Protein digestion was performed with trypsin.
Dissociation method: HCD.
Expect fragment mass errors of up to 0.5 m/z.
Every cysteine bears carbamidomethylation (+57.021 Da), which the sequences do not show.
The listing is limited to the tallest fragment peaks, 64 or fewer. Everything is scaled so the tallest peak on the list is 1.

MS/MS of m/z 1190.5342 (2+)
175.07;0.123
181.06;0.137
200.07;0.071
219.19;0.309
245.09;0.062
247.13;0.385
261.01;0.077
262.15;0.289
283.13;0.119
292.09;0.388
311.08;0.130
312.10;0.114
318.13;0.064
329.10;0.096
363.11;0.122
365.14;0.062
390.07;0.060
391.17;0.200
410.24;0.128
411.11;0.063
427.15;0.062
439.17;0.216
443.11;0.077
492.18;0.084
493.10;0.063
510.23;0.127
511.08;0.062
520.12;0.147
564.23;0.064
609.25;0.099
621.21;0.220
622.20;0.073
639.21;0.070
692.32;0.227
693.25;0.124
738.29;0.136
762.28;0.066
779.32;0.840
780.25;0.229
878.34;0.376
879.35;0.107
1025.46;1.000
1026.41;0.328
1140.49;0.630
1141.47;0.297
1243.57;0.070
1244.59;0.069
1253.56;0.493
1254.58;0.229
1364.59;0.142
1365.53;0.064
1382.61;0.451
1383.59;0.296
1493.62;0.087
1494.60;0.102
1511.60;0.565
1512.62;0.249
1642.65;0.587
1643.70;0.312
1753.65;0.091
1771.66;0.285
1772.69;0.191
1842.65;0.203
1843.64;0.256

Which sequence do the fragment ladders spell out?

A neutral mass of 2379.054 Da follows from the precursor at m/z 1190.5342 with charge 2+.

y ions: C-terminus first, starting mass water plus a proton (19.018):
y1 175.07: +156.05 = R
y2 262.15: +87.08 = S
y3 391.17: +129.02 = E
y5 621.21: +230.04 = a gap, perhaps D + D, or E + T, or M + V
y6 692.32: +71.11 = A
y7 779.32: +87.00 = S
y8 878.34: +99.02 = V
y9 1025.46: +147.12 = F
y10 1140.49: +115.03 = D
y11 1253.56: +113.07 = L/I
y12 1382.61: +129.05 = E
y13 1511.60: +128.99 = E
y14 1642.65: +131.05 = M
y15 1771.66: +129.01 = E
From the last y ion to the intact peptide (MH+): 608.40 = a gap that this step does not resolve

b ladder (N-terminus first), start = proton (1.007):
b2 247.13: +246.12 = a gap, perhaps D + M, or F + V, or M(+15.99) + V
b3 410.24: +163.11 = Y
b5 609.25: +199.01 = a gap, perhaps A + K/Q
b6 738.29: +129.04 = E

Together the steps give <246.12>Y<199.01>EMEELDFVSA<230.04>ESR, with each open stretch written as its mass. Leu and Ile weigh the same, so both are written L.

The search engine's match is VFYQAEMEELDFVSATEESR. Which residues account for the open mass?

246.12 = VF (calculated 246.137)
199.01 = QA (calculated 199.096)
230.04 = TE (calculated 230.090)
Peptide mass: 2379.058 Da (calculated).

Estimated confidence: 0.99
Peaks accounted for:
y1: 175.07
y2: 262.15
y3: 391.17
y5: 621.21
y6: 692.32
y7: 779.32
y8: 878.34
y9: 1025.46
y10: 1140.49
y11: 1253.56
y12: 1382.61
y13: 1511.60
y14: 1642.65
y15: 1771.66
b2: 247.13
b3: 410.24
b5: 609.25
b6: 738.29
y2-NH3: 245.09
y7-NH3: 762.28
y12-H2O: 1364.59
y13-H2O: 1493.62
y13-NH3: 1494.60
y15-H2O: 1753.65
a2: 219.19
a4: 510.23
y4 or b4-H2O: 520.12
y16 or b16-H2O: 1842.65
y5 13C: 622.20
y6 13C: 693.25
y7 13C: 780.25
y8 13C: 879.35
y9 13C: 1026.41
y10 13C: 1141.47
y11 13C: 1254.58
y12 13C: 1383.59
y13 13C: 1512.62
y14 13C: 1643.70
y15 13C: 1772.69